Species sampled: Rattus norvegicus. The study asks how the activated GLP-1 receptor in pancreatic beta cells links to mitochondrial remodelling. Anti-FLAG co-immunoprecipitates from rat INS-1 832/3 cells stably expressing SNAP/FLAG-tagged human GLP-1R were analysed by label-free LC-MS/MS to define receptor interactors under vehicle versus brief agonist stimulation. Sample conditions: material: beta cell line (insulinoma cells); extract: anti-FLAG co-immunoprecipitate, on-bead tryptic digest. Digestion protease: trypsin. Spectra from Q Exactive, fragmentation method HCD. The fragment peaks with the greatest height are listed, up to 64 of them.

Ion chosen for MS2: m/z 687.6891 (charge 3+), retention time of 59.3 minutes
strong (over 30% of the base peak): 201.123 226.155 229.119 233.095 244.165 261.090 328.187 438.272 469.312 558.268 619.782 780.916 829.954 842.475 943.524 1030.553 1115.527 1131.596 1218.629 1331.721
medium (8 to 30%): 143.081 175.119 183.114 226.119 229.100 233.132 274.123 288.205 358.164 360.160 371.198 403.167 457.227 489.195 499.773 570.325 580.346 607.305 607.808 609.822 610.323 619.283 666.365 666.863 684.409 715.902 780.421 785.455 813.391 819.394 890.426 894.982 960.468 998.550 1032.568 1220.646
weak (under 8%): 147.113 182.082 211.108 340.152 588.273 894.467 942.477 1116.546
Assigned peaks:
ion	m/z
y1	147.113
y2	244.165
y4	469.312
y6	684.409
y7	785.455
y8	842.475
y9	943.524
y10	1030.553
y11	1131.596
y12	1218.629
y12^2+	609.822
y13	1331.721
y13^2+	666.365
y14^2+	715.902
y15^2+	780.421
y16^2+	829.954
y17^2+	894.467
b2	143.081
b3	274.123
b4	403.167
y2-H2O	226.155
y5-NH3	580.346
int. LS-H2O	183.114
int. LS	201.123
int. EV-H2O	211.108
int. QP	226.119
int. EV	229.119
int. ME-CO	233.095
int. ME	261.090
int. VEV	328.187
int. EVE-H2O	340.152
int. EVE	358.164
int. MEV	360.160
int. EVEV	457.227
y12^2+ isotope	610.323
y13^2+ isotope	666.863
y15^2+ isotope	780.916
Match: AAMEVEVLSTSTGTSQPKPK
Match confidence: 0.99
Lower-ranked matches: none in contention
Molecular formula: C87H149N23O32S; Theoretical neutral mass: 2060.0460 Da; Mass error: -0.2 ppm; Backbone bonds with an ion: 16 of 19; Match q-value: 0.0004; Protein: RCG48016, isoform CRA_c (C1h11orf98, A6HZX0); Taxon: Rattus norvegicus; Neutral mass: 2060.045 Da; Residues whose order the peaks leave open: S15-Q16, P17-K18